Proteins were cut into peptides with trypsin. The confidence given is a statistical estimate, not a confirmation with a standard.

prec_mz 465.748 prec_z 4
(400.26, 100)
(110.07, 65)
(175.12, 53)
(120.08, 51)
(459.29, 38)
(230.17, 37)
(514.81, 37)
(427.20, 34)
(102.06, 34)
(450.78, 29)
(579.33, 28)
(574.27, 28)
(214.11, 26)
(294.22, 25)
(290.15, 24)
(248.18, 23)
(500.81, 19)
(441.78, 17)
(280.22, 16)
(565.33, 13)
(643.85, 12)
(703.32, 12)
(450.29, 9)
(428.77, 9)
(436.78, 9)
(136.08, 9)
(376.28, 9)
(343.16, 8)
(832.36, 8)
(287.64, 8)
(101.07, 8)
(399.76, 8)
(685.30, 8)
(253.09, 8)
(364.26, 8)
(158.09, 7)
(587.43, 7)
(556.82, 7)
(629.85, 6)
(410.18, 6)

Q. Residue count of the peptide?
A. Number of residues: 11.

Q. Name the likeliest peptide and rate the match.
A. [+229.1629]-K[+229.1629]PDTQEEFHDR
ID confidence: 0.99

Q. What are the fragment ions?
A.
175.12	y1
290.15	y2
427.20	y3
214.11	y3^2+
574.27	y4
287.64	y4^2+
703.32	y5
832.36	y6
587.43	b1
294.22	b1^2+
400.26	b3^2+
450.78	b4^2+
514.81	b5^2+
579.33	b6^2+
643.85	b7^2+
158.09	y1-17
410.18	y3-17
685.30	y5-18
343.16	y5-18^2+
441.78	b4-18^2+
253.09	int. HD
101.07	imm(Q)
102.06	imm(E)
110.07	imm(H)
120.08	imm(F)
230.17	cleaved tag

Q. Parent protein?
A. Eukaryotic translation initiation factor 5B (PF3D7_0607000, C6KSR8), residues 540 to 550.

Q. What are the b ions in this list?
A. b1, b3, b4, b5, b6 and b7.